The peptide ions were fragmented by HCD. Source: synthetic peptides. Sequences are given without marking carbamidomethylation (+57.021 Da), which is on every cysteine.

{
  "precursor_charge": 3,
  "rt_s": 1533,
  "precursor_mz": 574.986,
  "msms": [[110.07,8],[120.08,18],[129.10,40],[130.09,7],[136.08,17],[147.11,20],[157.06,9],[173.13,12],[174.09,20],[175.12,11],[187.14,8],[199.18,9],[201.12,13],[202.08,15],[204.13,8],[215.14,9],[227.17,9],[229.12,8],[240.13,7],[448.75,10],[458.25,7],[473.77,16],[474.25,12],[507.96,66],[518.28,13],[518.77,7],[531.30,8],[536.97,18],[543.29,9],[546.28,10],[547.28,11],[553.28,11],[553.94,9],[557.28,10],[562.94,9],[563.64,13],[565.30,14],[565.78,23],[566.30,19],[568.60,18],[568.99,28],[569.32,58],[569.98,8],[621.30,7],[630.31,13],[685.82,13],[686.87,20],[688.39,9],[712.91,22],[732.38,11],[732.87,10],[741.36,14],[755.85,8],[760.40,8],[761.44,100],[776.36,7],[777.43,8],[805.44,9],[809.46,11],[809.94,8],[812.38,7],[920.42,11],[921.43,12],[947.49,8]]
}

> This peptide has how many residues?
15 residues in total.

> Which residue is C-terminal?
Lysine, written K.

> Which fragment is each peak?
147.11 (y1), 204.13 (y3(2+)), 809.46 (y7), 473.77 (y8(2+)), 712.91 (y12(2+)), 761.44 (y13(2+)), 507.96 (y13(3+)), 536.97 (y14(3+)), 202.08 (b2), 777.43 (b7), 732.38 (b13(2+)), 129.10 (y1-H2O), 130.09 (y1-NH3), 760.40 (b7-NH3), 448.75 (b8-H2O(2+)), 174.09 (a2), 568.99 (prec-H2O(3+)), 569.32 (prec-NH3(3+)), 110.07 (imm. H), 120.08 (imm. F)

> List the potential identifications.
NSPPRPKHMTVAFLK - 99%